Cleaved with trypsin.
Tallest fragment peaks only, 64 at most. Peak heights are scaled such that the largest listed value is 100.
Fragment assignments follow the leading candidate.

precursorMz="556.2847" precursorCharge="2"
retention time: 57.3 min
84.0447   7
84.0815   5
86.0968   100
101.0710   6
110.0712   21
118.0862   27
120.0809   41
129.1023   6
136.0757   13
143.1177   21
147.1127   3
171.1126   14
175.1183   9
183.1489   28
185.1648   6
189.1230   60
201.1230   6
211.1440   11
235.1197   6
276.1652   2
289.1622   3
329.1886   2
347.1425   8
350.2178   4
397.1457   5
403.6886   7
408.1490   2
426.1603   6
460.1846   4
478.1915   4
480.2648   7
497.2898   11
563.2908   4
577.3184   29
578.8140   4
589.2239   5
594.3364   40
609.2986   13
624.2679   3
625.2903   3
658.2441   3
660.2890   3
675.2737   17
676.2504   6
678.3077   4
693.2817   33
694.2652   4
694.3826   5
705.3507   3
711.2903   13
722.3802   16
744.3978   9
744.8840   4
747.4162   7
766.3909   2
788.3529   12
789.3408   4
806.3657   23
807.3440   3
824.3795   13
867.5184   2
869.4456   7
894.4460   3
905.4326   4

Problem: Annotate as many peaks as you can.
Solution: 118.0862: y1 | 189.1230: y2 | 624.2679: b6 | 711.2903: b7 | 824.3795: b8 | 171.1126: y2-H2O | 693.2817: b7-H2O | 694.2652: b7-NH3 | 806.3657: b8-H2O | 807.3440: b8-NH3 | 905.4326: b9-H2O | 101.0710: a1 | 201.1230: internal SL | 84.0447: imm Q-NH3 | 86.0968: imm L/I | 136.0757: imm Y

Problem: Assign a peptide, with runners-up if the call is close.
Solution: QSGSTYSLVAV (confidence 99%)

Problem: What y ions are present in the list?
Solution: y1 and y2.